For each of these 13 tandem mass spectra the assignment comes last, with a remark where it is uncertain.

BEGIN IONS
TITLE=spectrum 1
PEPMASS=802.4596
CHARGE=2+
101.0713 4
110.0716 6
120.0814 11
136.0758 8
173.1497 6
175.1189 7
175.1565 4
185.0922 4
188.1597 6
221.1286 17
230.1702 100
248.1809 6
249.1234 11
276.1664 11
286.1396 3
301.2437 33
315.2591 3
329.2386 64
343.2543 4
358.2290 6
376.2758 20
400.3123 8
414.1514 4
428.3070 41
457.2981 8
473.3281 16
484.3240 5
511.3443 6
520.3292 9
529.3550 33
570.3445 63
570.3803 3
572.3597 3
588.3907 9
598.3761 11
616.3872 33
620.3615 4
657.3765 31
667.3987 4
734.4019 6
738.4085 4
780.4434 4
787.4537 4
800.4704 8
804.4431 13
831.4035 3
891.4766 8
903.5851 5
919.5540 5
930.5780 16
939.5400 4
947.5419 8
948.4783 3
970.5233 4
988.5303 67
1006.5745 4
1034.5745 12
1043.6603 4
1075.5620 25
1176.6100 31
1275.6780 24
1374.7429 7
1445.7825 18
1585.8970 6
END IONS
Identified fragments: 376.28 y1, 570.34 y3, 657.38 y4, 804.44 y5, 891.48 y6, 988.53 y7, 1075.56 y8, 1176.61 y9, 1275.68 y10, 329.24 b1, 428.31 b2, 529.36 b3, 616.39 b4, 800.47 b6, 947.54 b7, 1034.57 b8, 970.52 y7-H2O, 511.34 b3-H2O, 598.38 b4-H2O, 301.24 a1, 400.31 a2, 588.39 a4, 1006.57 a8, 185.09 int(SP), 286.14 int(TSP), 120.08 F immonium, 230.17 intact tag
Best match: (+229.16)-VVTSPSFSPD(-18.01)K(+229.16) - 90%
Mods: a TMT 6/10/11-plex tag on the N-terminus, dehydration on D10 and a TMT 6/10/11-plex tag on K11
Elemental formula: C68[13C]8H120N14[15N]2O21
Share of listed intensity explained: 74%
Observed mass: 1602.905 Da
Order not fixed by the main ion series: P9-D10

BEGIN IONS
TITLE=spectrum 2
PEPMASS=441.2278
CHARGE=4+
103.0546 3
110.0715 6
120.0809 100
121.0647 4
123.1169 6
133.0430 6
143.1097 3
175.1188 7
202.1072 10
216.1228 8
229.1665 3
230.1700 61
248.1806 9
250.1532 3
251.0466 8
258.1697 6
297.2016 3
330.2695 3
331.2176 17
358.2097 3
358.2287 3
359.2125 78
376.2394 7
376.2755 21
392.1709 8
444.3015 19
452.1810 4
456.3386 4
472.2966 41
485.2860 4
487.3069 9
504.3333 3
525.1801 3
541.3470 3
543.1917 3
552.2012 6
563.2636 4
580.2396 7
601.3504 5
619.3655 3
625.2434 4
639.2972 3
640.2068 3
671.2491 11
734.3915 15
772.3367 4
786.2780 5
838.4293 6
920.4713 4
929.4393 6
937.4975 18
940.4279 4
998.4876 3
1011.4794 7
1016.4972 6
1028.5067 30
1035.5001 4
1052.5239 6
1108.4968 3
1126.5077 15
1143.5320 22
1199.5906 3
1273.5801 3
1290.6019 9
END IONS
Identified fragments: -
Best match: no reliable match
Observed mass: 1760.882 Da

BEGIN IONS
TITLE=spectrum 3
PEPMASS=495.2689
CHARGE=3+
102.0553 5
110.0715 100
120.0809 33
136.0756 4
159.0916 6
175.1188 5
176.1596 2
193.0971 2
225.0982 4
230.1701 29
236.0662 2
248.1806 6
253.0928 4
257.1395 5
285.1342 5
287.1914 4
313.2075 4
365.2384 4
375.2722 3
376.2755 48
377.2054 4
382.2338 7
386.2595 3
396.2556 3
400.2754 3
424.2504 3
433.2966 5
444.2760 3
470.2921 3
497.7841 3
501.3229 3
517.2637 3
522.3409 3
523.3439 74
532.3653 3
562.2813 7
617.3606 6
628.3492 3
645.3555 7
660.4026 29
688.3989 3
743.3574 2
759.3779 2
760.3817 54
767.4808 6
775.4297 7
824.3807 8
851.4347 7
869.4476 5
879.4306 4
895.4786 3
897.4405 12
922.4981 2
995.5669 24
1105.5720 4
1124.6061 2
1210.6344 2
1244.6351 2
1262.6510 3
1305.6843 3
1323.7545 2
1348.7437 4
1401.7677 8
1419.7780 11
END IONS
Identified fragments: 376.28 y1, 523.34 y2, 660.40 y3, 775.43 y4, 922.50 y5, 377.21 b1, 562.28 b3, 824.38 b5, 645.36 b4-CH4SO, 760.38 b5-CH4SO, 897.44 b6-CH4SO, 225.10 int(DH-CO), 253.09 int(DH), 257.14 int(HF-CO), 285.13 int(HF), 110.07 H immonium, 120.08 F immonium, 230.17 intact tag
Best match: (+229.16)-M(+15.99)ANFDHFK(+229.16) - 90%
Mods: a TMT 6/10/11-plex tag on the N-terminus, oxidation on M1 and a TMT 6/10/11-plex tag on K8
Elemental formula: C62[13C]8H104N14[15N]2O17S
Share of listed intensity explained: 69%
Observed mass: 1482.785 Da
Order not fixed by the main ion series: A2-N3

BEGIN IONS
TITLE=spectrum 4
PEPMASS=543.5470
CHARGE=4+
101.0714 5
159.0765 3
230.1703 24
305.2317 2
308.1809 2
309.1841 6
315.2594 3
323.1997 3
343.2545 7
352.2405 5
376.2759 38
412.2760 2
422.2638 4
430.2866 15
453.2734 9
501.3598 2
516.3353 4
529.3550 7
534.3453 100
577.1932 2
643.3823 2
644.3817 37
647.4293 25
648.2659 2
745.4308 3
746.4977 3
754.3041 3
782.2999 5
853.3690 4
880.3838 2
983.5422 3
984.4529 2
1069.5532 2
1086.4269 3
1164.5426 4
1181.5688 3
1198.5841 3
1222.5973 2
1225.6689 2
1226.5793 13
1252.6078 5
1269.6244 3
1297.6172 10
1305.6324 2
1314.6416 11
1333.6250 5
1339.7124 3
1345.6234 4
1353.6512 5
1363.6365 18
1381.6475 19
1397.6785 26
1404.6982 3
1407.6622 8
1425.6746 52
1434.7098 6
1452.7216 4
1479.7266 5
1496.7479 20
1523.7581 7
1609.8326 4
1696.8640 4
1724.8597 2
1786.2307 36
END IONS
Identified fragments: 376.28 y1, 534.35 y3, 647.43 y4, 746.50 y5, 1225.67 y9, 1339.71 y10, 343.25 b1, 430.29 b2, 529.36 b3, 644.38 b4, 745.43 b5, 1226.58 b9, 1297.62 b10, 1425.67 b11, 1724.86 b14, 516.34 y3-H2O, 412.28 b2-H2O, 1407.66 b11-H2O, 315.26 a1, 501.36 a3, 1198.58 a9, 1269.62 a10, 1397.68 a11, 1696.86 a14, 159.08 int(SA), 101.07 Q immonium, 230.17 intact tag
Best match: (+229.16)-LSVDTSNIEAQVLSAK(+229.16) and a calcium ion in place of two protons (+37.947 Da), position not fixed by the fragments - 90%
Observed mass: 2170.159 Da

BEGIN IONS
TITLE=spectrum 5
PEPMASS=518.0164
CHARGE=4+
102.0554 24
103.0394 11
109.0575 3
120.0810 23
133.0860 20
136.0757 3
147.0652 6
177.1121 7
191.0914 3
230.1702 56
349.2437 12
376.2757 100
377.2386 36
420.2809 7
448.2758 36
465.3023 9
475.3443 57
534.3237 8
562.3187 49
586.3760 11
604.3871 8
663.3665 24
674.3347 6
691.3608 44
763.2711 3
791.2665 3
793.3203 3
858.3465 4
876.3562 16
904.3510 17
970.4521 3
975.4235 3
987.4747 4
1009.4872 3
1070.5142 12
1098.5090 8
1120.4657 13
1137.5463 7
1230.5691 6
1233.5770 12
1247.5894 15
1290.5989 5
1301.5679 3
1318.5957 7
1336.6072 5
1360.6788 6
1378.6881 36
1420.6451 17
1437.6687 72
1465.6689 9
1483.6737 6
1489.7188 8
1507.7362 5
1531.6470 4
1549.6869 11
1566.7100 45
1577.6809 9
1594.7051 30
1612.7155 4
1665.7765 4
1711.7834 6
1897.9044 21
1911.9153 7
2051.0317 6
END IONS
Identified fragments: -
Best match: none found
Observed mass: 2068.036 Da

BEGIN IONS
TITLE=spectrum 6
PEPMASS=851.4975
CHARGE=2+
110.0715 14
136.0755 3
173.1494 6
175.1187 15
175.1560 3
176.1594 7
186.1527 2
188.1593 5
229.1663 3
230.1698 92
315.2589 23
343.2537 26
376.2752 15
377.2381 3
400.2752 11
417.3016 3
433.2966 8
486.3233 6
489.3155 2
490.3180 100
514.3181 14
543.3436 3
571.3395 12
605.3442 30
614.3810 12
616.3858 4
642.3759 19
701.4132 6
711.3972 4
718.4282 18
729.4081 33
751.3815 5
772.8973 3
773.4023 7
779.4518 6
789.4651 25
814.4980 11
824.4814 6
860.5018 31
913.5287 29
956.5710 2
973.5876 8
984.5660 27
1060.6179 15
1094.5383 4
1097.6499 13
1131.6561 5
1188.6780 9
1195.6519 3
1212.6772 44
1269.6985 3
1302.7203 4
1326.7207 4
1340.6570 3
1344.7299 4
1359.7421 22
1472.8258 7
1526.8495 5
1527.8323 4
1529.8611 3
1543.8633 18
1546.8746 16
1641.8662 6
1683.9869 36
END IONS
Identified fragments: 376.28 y1, 433.30 y2, 490.32 y3, 605.34 y4, 718.43 y5, 789.47 y6, 860.50 y7, 973.59 y8, 1060.62 y9, 1131.66 y10, 1188.68 y11, 1302.72 y12, 1359.74 y13, 343.25 b1, 400.28 b2, 514.32 b3, 571.34 b4, 642.38 b5, 729.41 b6, 913.53 b8, 984.57 b9, 1097.65 b10, 1212.68 b11, 1269.70 b12, 1326.72 b13, 711.40 b6-H2O, 824.48 b7-H2O, 1195.65 b11-NH3, 315.26 a1, 486.32 a3, 543.34 a4, 614.38 a5, 701.41 a6, 956.57 a9, 230.17 intact tag
Best match: (+229.16)-IGNGASIAAIDGGK(+229.16) - 99%
Mods: a TMT 6/10/11-plex tag on the N-terminus and a TMT 6/10/11-plex tag on K14
Elemental formula: C68[13C]8H130N18[15N]2O23
Share of listed intensity explained: 77%
Observed mass: 1700.980 Da
Order not fixed by the main ion series: none

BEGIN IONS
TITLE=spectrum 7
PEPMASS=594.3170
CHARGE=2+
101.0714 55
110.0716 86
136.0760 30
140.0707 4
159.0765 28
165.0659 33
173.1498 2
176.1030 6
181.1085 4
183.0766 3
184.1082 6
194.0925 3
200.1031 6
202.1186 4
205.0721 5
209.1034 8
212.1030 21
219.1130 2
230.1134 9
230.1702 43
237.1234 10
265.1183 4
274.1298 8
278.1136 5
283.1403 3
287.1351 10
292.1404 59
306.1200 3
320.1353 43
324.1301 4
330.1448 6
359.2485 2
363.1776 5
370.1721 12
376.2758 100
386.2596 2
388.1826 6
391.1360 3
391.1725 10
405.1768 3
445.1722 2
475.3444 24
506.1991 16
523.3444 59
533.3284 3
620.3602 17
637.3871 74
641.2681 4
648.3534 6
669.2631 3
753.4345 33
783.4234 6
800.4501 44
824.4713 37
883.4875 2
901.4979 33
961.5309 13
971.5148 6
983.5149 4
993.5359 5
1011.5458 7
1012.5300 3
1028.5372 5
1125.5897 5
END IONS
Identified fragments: 376.28 y1, 523.34 y2, 637.39 y3, 800.45 y4, 901.50 y5, 159.08 b2, 287.14 b3, 388.18 b4, 359.25 y1-NH3, 620.36 y3-NH3, 783.42 y4-NH3, 883.49 y5-H2O, 1011.55 y6-H2O, 1012.53 y6-NH3, 370.17 b4-H2O, 200.10 int(AQ), 202.12 int(QT-CO), 212.10 int(QT-H2O), 230.11 int(QT), 237.12 int(TY-CO), 265.12 int(TY), 278.11 int(YN), 101.07 Q immonium, 136.08 Y immonium, 230.17 intact tag
Best match: SAQTYNFK(+229.16) - 99%
Mods: a TMT 6/10/11-plex tag on K8
Elemental formula: C51[13C]4H83N12[15N]O16
Share of listed intensity explained: 55%
Observed mass: 1186.619 Da
Order not fixed by the main ion series: S1-A2

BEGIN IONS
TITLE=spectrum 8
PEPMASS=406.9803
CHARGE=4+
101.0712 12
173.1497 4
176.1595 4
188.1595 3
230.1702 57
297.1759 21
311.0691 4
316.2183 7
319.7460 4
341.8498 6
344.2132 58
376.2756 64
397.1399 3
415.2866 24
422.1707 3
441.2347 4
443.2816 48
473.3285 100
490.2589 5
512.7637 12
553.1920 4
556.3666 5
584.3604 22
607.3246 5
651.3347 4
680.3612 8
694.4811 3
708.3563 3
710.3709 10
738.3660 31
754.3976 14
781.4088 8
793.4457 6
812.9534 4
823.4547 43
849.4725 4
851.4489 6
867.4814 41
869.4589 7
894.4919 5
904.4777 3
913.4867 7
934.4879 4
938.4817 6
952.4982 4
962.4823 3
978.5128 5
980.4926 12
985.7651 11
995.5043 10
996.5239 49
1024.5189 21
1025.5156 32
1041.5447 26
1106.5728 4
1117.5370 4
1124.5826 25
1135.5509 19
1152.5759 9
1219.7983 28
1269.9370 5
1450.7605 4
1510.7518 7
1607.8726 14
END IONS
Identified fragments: 376.28 y1, 473.33 y2, 441.23 y5^2, 344.21 b1, 443.28 b2, 556.37 b3, 1024.52 b7, 1152.58 b8, 584.36 y3-NH3, 1135.55 b8-NH3, 316.22 a1, 415.29 a2, 996.52 a7, 1124.58 a8, 812.95 p^2, 101.07 Q immonium, 230.17 intact tag
Best match: (+229.16)-NVLSTLEQPK(+229.16), carrying a calcium ion in place of two protons (+37.947 Da) at an undetermined site - 90%
Observed mass: 1623.892 Da

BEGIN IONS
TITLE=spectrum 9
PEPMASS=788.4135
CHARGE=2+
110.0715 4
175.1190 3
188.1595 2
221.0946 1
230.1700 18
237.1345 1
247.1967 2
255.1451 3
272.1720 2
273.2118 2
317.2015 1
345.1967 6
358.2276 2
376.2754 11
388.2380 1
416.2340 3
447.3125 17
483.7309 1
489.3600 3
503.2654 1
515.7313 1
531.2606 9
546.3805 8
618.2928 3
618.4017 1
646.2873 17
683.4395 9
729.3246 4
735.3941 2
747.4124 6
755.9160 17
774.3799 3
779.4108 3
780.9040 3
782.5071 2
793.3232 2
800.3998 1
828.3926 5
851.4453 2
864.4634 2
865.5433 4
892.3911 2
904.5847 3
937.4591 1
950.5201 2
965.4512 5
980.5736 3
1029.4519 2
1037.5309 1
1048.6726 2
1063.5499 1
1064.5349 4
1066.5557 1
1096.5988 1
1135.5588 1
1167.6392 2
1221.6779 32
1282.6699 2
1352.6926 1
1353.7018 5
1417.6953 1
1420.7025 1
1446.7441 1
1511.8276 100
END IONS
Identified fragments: 376.28 y1, 447.31 y2, 546.38 y3, 683.44 y4, 782.51 y5, 345.20 b1, 416.23 b2, 531.26 b3, 646.29 b4, 793.32 b5, 892.39 b6, 1029.45 b7, 865.54 y6-CH4SO, 980.57 y7-CH4SO, 729.32 b5-CH4SO, 828.39 b6-CH4SO, 965.45 b7-CH4SO, 1135.56 b9-CH4SO, 317.20 a1, 388.24 a2, 503.27 a3, 618.29 a4, 755.92 p-CH4SO^2, 110.07 H immonium, 230.17 intact tag
Best match: (+229.16)-DADDM(+15.99)VHVAK(+229.16) picked at isotope +1 - 99%
Mods: a TMT 6/10/11-plex tag on the N-terminus, oxidation on M5 and a TMT 6/10/11-plex tag on K10
Elemental formula: C61[13C]8H113N15[15N]2O22S
Share of listed intensity explained: 43%
Observed mass: 1574.812 Da (M+1 peak)
Order not fixed by the main ion series: none

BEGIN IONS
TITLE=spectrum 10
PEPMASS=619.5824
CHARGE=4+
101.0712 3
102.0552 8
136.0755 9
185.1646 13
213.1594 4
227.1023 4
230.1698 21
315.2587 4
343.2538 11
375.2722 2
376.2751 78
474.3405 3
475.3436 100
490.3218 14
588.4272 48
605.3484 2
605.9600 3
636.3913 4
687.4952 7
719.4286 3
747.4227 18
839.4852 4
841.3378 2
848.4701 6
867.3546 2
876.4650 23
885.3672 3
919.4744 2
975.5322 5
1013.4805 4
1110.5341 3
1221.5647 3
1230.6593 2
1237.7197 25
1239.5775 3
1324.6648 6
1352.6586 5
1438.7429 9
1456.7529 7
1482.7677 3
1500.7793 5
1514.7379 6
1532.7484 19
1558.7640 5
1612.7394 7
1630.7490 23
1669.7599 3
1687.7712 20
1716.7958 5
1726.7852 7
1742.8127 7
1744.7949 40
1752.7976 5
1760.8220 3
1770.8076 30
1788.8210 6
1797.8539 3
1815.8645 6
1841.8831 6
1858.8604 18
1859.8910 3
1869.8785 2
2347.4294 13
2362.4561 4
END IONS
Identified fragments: -
Best match: unassigned
Observed mass: 2474.300 Da

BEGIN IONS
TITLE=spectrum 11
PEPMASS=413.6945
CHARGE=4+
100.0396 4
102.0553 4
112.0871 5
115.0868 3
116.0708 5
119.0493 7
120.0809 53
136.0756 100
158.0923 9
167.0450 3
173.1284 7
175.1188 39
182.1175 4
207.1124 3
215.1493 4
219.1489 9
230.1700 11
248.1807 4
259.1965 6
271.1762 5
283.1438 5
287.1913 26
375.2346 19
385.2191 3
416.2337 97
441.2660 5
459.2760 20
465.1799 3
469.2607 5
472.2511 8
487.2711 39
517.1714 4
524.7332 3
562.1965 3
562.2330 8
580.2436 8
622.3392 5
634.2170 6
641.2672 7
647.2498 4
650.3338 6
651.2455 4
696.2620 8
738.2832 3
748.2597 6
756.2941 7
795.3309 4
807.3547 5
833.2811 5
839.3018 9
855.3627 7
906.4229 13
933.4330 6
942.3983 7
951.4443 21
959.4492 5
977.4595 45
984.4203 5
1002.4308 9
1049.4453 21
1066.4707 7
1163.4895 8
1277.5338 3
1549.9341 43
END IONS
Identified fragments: 175.12 y1, 375.23 y3, 756.29 y6, 855.36 y7, 1002.43 y8, 287.19 b1, 416.23 b2, 487.27 b3, 650.33 b4, 1049.45 b7, 1163.49 b8, 1277.53 b9, 158.09 y1-NH3, 271.18 y2-NH3, 472.25 y4-NH3, 738.28 y6-H2O, 984.42 y8-H2O, 469.26 b3-H2O, 259.20 a1, 459.28 a3, 622.34 a4, 102.06 E immonium, 112.09 R-NH3 immonium, 120.08 F immonium, 136.08 Y immonium, 230.17 intact tag
Best match: (+229.16)-GEAYFVDNNSLR with a calcium ion in place of two protons (+37.947 Da); the site is not settled - 90%
Observed mass: 1650.749 Da

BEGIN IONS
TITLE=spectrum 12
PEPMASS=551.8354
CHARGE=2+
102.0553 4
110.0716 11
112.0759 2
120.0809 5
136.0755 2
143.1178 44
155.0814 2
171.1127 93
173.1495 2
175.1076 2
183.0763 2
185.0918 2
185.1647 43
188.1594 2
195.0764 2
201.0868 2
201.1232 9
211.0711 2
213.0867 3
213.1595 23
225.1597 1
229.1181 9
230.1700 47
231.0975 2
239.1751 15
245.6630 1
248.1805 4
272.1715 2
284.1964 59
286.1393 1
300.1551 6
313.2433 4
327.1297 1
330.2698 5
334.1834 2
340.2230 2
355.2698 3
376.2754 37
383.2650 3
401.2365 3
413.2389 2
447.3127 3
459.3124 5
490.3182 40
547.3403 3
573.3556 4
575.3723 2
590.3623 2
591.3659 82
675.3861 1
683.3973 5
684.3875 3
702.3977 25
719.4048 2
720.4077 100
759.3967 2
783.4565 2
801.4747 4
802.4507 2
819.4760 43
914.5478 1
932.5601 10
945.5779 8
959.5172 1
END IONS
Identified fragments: 376.28 y1, 490.32 y2, 591.37 y3, 720.41 y4, 819.48 y5, 932.56 y6, 171.11 b2, 284.20 b3, 383.27 b4, 573.36 y3-H2O, 702.40 y4-H2O, 802.45 y5-NH3, 401.24 y5-H2O^2, 914.55 y6-H2O, 143.12 a2, 355.27 a4, 185.16 int(VL-CO), 201.12 int(VE-CO), 213.09 int(ET-H2O), 213.16 int(VL), 229.12 int(VE), 231.10 int(ET), 102.06 E immonium, 230.17 intact tag
Best match: AVLVETNK(+229.16) - 99%
Mods: a TMT 6/10/11-plex tag on K8
Elemental formula: C46[13C]4H88N11[15N]O15
Share of listed intensity explained: 85%
Observed mass: 1101.656 Da
Order not fixed by the main ion series: A1-V2

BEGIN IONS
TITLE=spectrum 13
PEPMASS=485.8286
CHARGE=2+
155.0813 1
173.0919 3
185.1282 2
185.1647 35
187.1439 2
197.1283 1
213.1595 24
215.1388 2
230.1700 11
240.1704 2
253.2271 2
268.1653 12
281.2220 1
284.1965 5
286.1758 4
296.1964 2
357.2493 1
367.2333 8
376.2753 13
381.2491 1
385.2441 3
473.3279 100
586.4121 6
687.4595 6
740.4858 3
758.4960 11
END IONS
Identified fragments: 376.28 y1, 473.33 y2, 586.41 y3, 687.46 y4, 758.50 y5, 213.16 b2, 284.20 b3, 385.24 b4, 740.49 y5-H2O, 367.23 b4-H2O, 185.16 a2, 357.25 a4, 155.08 int(AT-H2O), 173.09 int(AT), 185.13 int(IA), 187.14 int(TL-CO), 197.13 int(TL-H2O), 215.14 int(TL), 268.17 int(IAT-H2O), 286.18 int(IAT), 230.17 intact tag
Best match: VIATLPK(+229.16) - 99%
Mods: a TMT 6/10/11-plex tag on K7
Elemental formula: C43[13C]4H84N9[15N]O11
Share of listed intensity explained: 97%
Observed mass: 969.643 Da
Order not fixed by the main ion series: V1-I2

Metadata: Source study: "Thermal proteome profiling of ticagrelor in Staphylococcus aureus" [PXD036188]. The origin of the sample is Staphylococcus aureus. Cleaved with trypsin. Measured on Q Exactive.